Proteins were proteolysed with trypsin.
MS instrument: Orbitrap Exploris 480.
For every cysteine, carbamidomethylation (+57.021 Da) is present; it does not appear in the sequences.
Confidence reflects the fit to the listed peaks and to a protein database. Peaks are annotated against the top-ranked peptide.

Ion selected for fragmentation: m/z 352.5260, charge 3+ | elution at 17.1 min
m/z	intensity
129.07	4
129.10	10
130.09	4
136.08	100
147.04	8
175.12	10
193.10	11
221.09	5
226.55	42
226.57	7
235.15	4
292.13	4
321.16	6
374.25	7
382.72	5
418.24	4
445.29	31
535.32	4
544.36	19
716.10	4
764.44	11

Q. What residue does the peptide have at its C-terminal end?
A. Arginine, i.e. R.

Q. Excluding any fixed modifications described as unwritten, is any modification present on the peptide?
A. No, there is none to report.

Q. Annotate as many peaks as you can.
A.
- y1, 175.12
- y3, 374.25
- y4, 445.29
- y5, 544.36
- y7, 764.44
- y7^2+, 382.72
- y8^2+, 418.24
- b2, 221.09
- b3, 292.13
- a2, 193.10
- int. GA, 129.07
- immonium Y, 136.08

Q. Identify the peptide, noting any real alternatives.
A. YGAGYVAAKR [very high]

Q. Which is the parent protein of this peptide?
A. GTPase (ENT72_05775, A0A172T1P6, Fervidobacterium pennivorans), residues 334 to 343 (other genes whose proteins hold it: 3).

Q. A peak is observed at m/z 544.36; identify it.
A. At m/z 544.36 the ion is y5, which denotes the last 5 residues (VAAKR), charge 1+.

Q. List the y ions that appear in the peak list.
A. y1, y3, y4, y5, y7 and y8.

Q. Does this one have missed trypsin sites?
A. Yes; the enzyme missed 1, after K9.